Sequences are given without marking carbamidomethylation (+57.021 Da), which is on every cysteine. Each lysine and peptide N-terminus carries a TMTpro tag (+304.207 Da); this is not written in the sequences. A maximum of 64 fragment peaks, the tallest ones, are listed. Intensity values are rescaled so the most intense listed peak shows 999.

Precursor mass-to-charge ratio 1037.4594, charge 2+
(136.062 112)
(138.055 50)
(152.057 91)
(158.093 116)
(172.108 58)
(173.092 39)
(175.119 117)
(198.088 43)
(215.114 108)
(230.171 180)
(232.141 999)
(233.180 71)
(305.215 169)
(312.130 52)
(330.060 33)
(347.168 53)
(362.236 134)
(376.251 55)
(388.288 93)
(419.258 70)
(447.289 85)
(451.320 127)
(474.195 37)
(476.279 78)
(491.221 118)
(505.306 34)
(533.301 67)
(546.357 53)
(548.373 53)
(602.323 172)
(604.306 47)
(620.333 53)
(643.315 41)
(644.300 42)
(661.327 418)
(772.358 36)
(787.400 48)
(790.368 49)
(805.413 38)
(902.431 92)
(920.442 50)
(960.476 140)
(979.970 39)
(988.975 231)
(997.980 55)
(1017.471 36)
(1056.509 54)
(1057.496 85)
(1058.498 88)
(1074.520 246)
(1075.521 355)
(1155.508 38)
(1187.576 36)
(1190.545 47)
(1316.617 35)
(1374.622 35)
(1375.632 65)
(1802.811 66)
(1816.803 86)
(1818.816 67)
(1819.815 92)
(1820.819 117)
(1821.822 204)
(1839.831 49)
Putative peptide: GGGGS(ph)GQDNGLEGLGSDGR (near certain, 99%)
Chemical formula: C72[13C]7H130N25[15N]2O36P
Matched intensity: 56%
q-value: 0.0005
Source protein: U1 small nuclear ribonucleoprotein 70 kDa (Snrnp70, Q62376)
Measured neutral mass: 2072.904 Da
Order taken from the database: G6-D8, G10-L11, G15-S16
Marked peaks: 158.093: y1-NH3; 175.119: y1; 215.114: y2-NH3; 232.141: y2; 305.215: tag ion; 347.168: y3; 362.236: b1; 419.258: b2; 474.195: y5-NH3; 476.279: b3; 491.221: y5; 505.306: a4; 533.301: b4; 602.323: b5-H3PO4; 604.306: y6; 643.315: y7-H2O; 644.300: y7-NH3; 661.327: y7; 772.358: y8-H2O; 787.400: b7-H3PO4; 790.368: y8; 902.431: b8-H3PO4; 960.476: y10; 1056.509: y11-H2O; 1057.496: y11-NH3; 1058.498: y11-NH3 isotope; 1074.520: y11; 1374.622: y14

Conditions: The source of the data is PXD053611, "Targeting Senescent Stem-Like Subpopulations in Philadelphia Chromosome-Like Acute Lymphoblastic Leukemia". Source species: Mus musculus. Experimental condition: run type: fraction series; material: leukemia cells from xenograft; health: CRLF2-rearranged Ph-like B-cell acute lymphoblastic leukemia; treatment: ruxolitinib in vivo; extract: TiO2 phosphopeptide enrichment; mixed channels: ruxolitinib 0, 3, 7, 28, 56 days in two xenograft models; fraction: 10. Peptides were generated by digestion with trypsin. Fragmentation was carried out by HCD, with Q Exactive HF as the instrument.